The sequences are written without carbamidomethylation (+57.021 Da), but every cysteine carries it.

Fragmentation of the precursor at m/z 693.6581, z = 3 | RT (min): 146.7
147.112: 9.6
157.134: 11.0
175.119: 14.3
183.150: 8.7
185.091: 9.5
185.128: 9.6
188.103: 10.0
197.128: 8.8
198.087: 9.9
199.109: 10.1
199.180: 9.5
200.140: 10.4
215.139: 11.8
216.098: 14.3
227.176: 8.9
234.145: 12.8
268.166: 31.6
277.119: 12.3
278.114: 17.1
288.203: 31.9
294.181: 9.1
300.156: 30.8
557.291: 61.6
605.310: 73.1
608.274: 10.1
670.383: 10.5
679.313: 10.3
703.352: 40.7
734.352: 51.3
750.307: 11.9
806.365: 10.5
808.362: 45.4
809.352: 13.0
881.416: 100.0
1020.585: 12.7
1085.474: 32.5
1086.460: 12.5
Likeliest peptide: (ac)-NHQSVAEYNIFEGMELR (70%); or something unlisted (30%)
Neutral mass: 2077.952 Da
What each peak is:
y1	175.12
int QS-CO	188.10
int QS-H2O	198.09
int QS	216.10
int FE	277.12
int YN	278.11
y2	288.20
int VAE	300.16
y5	605.31
b5	608.27
b6	679.31
y6	734.35
b7	808.36
y7	881.42
b9	1085.47

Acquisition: The sample material stems from Mus musculus. Sample conditions: material: whole brain lysate immunoprecipitate; treatment: anti-Gαo IP, GDP; dose: 100 µM nucleotide; extract: gel plug in-gel tryptic digest. Cleavage enzyme: trypsin. Acquisition was done on Q Exactive Plus.